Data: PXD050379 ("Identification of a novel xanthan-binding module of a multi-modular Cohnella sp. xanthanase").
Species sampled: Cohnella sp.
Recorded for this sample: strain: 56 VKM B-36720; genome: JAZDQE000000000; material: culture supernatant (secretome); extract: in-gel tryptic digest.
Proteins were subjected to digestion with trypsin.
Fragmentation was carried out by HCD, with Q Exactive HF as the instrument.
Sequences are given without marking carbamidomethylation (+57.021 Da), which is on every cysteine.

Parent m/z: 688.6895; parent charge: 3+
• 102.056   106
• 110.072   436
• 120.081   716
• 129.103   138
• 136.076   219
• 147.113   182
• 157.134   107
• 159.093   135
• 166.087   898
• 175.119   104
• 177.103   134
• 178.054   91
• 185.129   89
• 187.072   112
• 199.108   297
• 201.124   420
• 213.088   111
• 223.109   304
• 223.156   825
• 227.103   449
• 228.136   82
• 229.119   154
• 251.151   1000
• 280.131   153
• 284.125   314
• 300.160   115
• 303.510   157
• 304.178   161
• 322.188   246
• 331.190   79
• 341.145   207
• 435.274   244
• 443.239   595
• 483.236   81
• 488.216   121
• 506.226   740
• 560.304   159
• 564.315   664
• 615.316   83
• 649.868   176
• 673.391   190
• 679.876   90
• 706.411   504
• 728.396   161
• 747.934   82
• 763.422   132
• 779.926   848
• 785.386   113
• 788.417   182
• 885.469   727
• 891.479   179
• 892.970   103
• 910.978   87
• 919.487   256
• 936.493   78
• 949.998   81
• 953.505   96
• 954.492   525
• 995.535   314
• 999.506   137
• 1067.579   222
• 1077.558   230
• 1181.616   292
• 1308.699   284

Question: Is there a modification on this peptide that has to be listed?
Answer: Yes, the peptide carries oxidation on M14.

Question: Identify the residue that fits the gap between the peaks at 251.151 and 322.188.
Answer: Gap of 71.037 observed, consistent with residue mass 71.037 for alanine (A).

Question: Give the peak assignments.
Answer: y1 +F 166.087 | y2 +G 223.109 | y3 +G 280.131 | y5 +PE 506.226 | b2 +HI 251.151 | b3 +A 322.188 | b4 +L 435.274 | b5 +E 564.315 | b6++ +P 331.190 | b12++ 649.868 | b13++ +I 706.411 | b14++ +M(+15.99) 779.926 | b16++ +PE 892.970 | b18++ +GG 949.998 | y5-H2O 488.216 | b3-H2O 304.178 | a2 223.156 | int(IA-CO) 157.134 | int(IA) 185.129 | int(EG) 187.072 | int(EP-CO) 199.108 | int(EP) 227.103 | int(PEG) 284.125 | int(PEGG) 341.145 | immonium E 102.056 | immonium H 110.072 | immonium F 120.081

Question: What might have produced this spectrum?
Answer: HIALEPLAERPAIM(+15.99)PEGGF (near certain, 99%)